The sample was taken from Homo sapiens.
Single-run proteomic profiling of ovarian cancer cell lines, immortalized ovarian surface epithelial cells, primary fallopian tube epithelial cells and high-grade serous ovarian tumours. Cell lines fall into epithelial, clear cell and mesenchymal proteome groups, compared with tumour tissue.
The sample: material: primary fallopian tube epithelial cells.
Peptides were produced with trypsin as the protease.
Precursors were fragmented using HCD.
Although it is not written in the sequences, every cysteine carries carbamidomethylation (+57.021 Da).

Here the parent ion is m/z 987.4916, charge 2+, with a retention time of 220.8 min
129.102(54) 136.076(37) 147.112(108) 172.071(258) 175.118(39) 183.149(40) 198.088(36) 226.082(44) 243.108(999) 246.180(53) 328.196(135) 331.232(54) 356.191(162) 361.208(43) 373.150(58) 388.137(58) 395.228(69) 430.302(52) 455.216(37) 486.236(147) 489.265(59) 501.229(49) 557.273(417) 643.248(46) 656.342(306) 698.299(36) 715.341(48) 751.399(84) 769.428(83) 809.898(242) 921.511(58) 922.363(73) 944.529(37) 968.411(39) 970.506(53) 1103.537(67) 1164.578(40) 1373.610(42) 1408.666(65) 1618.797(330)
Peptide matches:
#1 [+43.0058]-QAIPLDENEGIYVQDVK - 99%
Modified residues: carbamylation on the N-terminus; Formula: C86H136N22O31; Mass error: -2.8 ppm; Intensity explained: 61%; Cleavages seen: 11 of 16; From protein: Major vault protein (MVP, Q14764); Observed mass: 1972.969 Da; Residues the ladder does not order: P4-L5, D6-E7, N8-E9, G10-I11, Y12-V13
Interpreted peaks: y1 (147.11); y2 (246.18); y3 (361.21); y4 (489.27); y6 (751.40); y8 (921.51); y10 (1164.58); y12 (1408.67); y14 (1618.80); y14^2 (809.90); b1 (172.07); b2 (243.11); b3 (356.19); y1-H2O (129.10); b2-NH3 (226.08); a3 (328.20); internal PLDE (455.22); internal PLDENE (698.30); imm. Y (136.08)